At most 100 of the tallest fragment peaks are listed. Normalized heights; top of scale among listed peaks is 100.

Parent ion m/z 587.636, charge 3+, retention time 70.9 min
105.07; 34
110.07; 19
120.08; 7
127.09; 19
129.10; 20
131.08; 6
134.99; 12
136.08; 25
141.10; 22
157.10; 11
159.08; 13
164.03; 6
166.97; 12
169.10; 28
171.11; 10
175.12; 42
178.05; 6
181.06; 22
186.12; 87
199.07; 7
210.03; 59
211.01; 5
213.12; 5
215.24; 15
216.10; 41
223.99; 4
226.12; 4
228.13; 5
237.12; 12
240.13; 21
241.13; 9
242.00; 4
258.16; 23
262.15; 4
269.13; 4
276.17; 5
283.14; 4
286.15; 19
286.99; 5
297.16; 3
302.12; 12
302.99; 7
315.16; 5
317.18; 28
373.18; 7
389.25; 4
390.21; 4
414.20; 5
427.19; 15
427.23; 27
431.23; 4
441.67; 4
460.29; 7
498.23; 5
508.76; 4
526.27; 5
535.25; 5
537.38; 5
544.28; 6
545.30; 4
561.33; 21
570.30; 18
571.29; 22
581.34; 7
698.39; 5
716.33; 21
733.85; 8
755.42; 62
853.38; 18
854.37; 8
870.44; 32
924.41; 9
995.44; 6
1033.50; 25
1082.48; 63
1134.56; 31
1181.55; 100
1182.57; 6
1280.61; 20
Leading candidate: NVSAVGVTYDGHTALTR
Chance of being right: 0.99
Molecular formula: C75H121N23O26
Monoisotopic mass: 1759.8853 Da
Matched intensity: 31%
Backbone bonds with an ion: 10 of 16
Stretches of unproven order: N1-V7
Explained peaks: 175.12 [y1], 276.17 [y2], 389.25 [y3], 460.29 [y4], 561.33 [y5], 698.39 [y6], 755.42 [y7], 870.44 [y8], 1033.50 [y9], 1134.56 [y10], 258.16 [y2-H2O], 283.14 [b3-H2O], 1182.57 [b12-H2O], 186.12 [a2], 228.13 [int. AVG], 315.16 [int. SAVG], 110.07 [immonium H], 136.08 [immonium Y]

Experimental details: enzyme=trypsin. Instrument used: Q Exactive HF.